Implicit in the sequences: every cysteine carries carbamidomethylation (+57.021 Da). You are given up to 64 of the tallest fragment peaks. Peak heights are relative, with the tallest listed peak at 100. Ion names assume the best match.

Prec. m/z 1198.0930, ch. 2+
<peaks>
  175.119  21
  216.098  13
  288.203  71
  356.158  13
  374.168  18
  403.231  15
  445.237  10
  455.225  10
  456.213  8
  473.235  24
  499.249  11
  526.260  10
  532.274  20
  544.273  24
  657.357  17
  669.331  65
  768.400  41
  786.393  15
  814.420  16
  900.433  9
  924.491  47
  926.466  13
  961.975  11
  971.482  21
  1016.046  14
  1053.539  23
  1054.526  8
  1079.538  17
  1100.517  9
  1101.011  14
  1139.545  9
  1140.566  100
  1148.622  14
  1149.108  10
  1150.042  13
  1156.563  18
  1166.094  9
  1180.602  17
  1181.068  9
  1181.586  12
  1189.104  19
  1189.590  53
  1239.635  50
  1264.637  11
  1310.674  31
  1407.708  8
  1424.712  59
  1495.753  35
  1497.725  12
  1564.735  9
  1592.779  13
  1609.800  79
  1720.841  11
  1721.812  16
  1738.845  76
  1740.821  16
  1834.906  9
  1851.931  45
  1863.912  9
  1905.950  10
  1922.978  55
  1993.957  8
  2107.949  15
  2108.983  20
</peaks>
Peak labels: y10 at 1140.57, y15 at 1609.80, y16 at 1738.85, y2 at 288.20, y5 at 669.33, y13 at 1424.71, y18 at 1922.98, precursor-NH3^2 at 1189.59, y11 at 1239.64, y8 at 924.49, y17 at 1851.93, y6 at 768.40, y14 at 1495.75, y12 at 1310.67, b6 at 544.27, b5 at 473.24, y9 at 1053.54, b10 at 971.48, y1 at 175.12, y4 at 532.27, precursor-H2O^2 at 1189.10, b4 at 374.17, b12 at 1156.56, b7 at 657.36, y16-NH3 at 1721.81, y3 at 403.23, b8 at 786.39, internal SQ at 216.10, y17^2 at 926.47, b4-H2O at 356.16, y15-NH3 at 1592.78, y16-H2O at 1720.84, y18^2 at 961.98, b5-H2O at 455.23, b6-H2O at 526.26, y18-NH3 at 1905.95, b19 at 1863.91, b12-NH3 at 1139.55, y17-NH3 at 1834.91, b5-NH3 at 456.21
First choice: ASSQVALENANAVSEGVVHEDLR, secure
Modifications: none | Bond coverage: 18 of 22 | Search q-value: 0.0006 | Taxon: Homo sapiens | Stretches of unproven order: A1-Q4, G16-V17

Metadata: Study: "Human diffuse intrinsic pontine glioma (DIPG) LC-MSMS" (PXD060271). Taxonomy: Homo sapiens. Digestion protease: trypsin. Instrument used: Q Exactive HF. Fragmentation used: HCD.